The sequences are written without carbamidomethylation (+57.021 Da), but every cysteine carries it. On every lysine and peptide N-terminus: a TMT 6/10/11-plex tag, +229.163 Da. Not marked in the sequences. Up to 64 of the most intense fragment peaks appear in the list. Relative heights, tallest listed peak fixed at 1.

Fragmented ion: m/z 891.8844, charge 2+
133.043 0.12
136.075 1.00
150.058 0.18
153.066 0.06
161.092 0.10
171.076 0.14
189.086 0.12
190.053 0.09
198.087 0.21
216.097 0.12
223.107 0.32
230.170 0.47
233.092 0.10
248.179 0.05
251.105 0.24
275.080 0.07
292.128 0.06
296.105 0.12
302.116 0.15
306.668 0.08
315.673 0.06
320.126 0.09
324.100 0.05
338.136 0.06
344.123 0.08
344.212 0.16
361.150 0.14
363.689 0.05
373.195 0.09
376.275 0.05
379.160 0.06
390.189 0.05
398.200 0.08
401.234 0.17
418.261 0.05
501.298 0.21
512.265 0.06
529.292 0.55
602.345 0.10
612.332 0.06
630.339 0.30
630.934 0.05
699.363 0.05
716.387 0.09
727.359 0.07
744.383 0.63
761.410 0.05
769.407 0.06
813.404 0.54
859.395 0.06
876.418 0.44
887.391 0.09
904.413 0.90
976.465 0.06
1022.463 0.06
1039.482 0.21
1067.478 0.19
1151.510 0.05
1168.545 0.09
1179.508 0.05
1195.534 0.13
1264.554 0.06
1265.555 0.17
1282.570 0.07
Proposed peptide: NGQTNCYQSYSTM
Confidence in the match: very strong
Alternatives: none in contention
Modifications: only the fixed ones
Monoisotopic mass: 1781.7552 Da
Precursor error: -0.5 ppm
Cleavages seen: 12 of 12
Peptide ends: one end was not made by the enzyme
Order not shown by the fragments: none
Peaks accounted for: 150.058 -> y1 | 251.105 -> y2 | 338.136 -> y3 | 344.212 -> b1 | 401.234 -> b2 | 529.292 -> b3 | 630.339 -> b4 | 744.383 -> b5 | 904.413 -> b6 | 1067.478 -> b7 | 1195.534 -> b8 | 1282.570 -> b9 | 233.092 -> y2-H2O | 320.126 -> y3-H2O | 512.265 -> b3-NH3 | 612.332 -> b4-H2O | 727.359 -> b5-NH3 | 887.391 -> b6-NH3 | 1264.554 -> b9-H2O | 501.298 -> a3 | 602.345 -> a4 | 716.387 -> a5 | 876.418 -> a6 | 1039.482 -> a7 | 161.092 -> internal ST-CO | 171.076 -> internal ST-H2O | 189.086 -> internal ST | 198.087 -> internal TN-H2O | 216.097 -> internal TN | 275.080 -> internal NC | 292.128 -> internal YQ | 296.105 -> internal CY-CO | 324.100 -> internal CY | 361.150 -> internal YQS-H2O | 379.160 -> internal YQS | 133.043 -> imm. C(cam) | 136.075 -> imm. Y | 230.170 -> cleaved tag

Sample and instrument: The origin of the sample is Mus musculus. Conditions of this sample: strain: C57BL/6J; genotype: wild type. Enzyme used for proteolysis: trypsin. The instrument was Orbitrap Fusion Lumos.